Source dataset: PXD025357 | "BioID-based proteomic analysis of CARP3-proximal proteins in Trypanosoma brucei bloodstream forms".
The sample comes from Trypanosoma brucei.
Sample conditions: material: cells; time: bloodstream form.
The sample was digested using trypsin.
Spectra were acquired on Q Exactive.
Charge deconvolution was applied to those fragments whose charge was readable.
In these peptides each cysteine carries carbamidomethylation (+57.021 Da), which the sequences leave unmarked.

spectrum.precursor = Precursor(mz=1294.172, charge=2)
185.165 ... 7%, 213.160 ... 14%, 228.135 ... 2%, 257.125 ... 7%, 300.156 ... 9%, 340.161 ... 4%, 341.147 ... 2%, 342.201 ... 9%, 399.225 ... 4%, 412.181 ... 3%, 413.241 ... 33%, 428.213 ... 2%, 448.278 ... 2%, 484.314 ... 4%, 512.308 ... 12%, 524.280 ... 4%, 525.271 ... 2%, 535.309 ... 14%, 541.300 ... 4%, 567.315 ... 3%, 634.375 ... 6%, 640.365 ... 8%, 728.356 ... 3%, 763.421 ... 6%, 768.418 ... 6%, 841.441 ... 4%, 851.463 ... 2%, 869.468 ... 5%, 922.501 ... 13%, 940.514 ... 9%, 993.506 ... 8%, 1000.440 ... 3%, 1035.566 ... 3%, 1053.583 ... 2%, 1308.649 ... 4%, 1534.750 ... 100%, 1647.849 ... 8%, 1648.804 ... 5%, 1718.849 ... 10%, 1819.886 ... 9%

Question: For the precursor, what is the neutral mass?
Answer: Applying (m/z − 1.00728) × 2 yields 2586.329 Da.

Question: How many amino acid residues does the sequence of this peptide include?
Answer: It contains 24 residues.

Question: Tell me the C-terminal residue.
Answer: K = lysine.

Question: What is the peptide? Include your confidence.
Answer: LVEAVQQTALPESEVTEEVSTTVK (confidence 99%)

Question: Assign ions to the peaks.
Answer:
1534.750,y14
413.241,b4
535.309,y5
213.160,b2
922.501,b9-H2O
512.308,b5
1718.849,y16
940.514,b9
300.156,internal VEA
1819.886,y17
342.201,b3
1647.849,y15
993.506,y9
640.365,b6
185.165,a2
257.125,internal QQ
768.418,b7
763.421,y7
634.375,y6
869.468,b8
399.225,internal VEAV
484.314,a5
1308.649,y12
1035.566,b10-H2O
448.278,y4
851.463,b8-H2O
228.135,internal VQ
1053.583,b10
428.213,internal EAVQ

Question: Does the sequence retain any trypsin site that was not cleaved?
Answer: The peptide contains none.

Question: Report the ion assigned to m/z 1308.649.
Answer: The peak at m/z 1308.649 comes from y12, that is, the last 12 residues (SEVTEEVSTTVK), charge 1+.

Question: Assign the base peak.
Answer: m/z 1534.750 is identified as y14, representing the last 14 residues (PESEVTEEVSTTVK), charge 1+.